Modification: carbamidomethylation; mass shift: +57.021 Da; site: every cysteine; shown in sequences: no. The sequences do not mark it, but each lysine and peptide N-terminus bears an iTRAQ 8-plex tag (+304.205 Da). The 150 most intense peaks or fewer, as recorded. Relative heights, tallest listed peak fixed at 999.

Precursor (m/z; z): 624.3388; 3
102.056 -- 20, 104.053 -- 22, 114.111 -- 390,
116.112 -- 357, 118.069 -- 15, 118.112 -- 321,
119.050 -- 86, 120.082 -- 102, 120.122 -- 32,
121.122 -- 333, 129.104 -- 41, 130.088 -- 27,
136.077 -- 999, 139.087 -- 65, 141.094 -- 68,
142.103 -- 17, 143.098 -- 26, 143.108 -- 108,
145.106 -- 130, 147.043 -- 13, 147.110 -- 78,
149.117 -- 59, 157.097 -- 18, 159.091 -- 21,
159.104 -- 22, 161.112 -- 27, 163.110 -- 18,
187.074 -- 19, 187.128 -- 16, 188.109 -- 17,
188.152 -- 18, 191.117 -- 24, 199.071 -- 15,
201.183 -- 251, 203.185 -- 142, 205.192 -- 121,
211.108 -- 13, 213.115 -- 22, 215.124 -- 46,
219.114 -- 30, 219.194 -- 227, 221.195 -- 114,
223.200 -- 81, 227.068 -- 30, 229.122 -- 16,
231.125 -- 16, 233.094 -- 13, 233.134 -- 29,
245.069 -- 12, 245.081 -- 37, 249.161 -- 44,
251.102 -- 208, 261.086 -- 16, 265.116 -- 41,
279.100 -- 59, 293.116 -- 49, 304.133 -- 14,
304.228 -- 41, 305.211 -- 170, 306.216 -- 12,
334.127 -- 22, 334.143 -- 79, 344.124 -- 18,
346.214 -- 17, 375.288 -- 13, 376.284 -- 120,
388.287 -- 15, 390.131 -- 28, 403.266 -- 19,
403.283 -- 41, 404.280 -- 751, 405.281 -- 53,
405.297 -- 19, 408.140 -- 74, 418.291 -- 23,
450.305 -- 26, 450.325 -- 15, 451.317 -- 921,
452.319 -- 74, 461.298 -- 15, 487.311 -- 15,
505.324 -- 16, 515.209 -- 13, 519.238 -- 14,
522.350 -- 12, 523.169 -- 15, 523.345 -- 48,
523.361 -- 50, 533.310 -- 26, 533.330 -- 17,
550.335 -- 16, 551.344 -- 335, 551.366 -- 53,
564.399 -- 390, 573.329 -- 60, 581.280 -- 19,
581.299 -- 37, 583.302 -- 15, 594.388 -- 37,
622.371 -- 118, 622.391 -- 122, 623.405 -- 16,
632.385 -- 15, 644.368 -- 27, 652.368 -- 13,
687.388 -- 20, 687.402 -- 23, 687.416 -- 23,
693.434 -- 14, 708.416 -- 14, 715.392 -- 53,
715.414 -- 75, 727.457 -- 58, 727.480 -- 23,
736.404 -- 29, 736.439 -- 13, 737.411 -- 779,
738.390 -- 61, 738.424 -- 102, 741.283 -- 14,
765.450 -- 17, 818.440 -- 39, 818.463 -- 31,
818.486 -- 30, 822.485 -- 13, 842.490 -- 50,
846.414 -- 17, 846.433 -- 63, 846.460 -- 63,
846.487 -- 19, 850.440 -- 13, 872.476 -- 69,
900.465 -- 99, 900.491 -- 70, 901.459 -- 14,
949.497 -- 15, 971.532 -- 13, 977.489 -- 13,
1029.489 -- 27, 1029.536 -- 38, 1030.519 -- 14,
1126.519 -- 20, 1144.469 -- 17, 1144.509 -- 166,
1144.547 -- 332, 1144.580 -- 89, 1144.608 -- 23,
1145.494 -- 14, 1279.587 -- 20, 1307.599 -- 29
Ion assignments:
reporter ion 114.11
reporter ion 116.11
reporter ion 118.11
reporter ion 120.12
reporter ion 121.12
Imm-Y 136.08
internal FA-CO 191.12
internal FA 219.11
whole tag 305.21
whole tag isotope 306.22
a1 376.28
internal DYE-H2O 390.13
b1 404.28
b1 isotope 405.28
internal DYE 408.14
y1 451.32
y1 isotope 452.32
internal DYED 523.17
a2 523.36
b2-H2O 533.33
b2 551.34
y2 564.40
a3 594.39
b3 622.39
y3 727.46
b4 737.41
y4 842.49
a5 872.48
b5 900.47
y5 971.53
b6 1029.54
b7-H2O 1126.52
b7 1144.55
b8 1307.60
ID: VFADYEDYIK, probability 99%
PTMs: only the fixed ones | Calculated monoisotopic mass: 1869.9974 Da | Precursor mass error: -1.5 ppm | Bond coverage: 9 of 9 | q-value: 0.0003 | Protein: Alpha-1,4 glucan phosphorylase (PYGM, A0ABI8AR59) | Protein positions: 774-783 | Order not shown by the fragments: none

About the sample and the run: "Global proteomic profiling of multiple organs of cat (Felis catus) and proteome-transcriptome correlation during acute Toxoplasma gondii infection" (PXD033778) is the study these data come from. Organism(s): Felis catus. Experimental condition: time: 7 days post-infection. Protease for the digest: trypsin. Source instrument: TripleTOF 5600.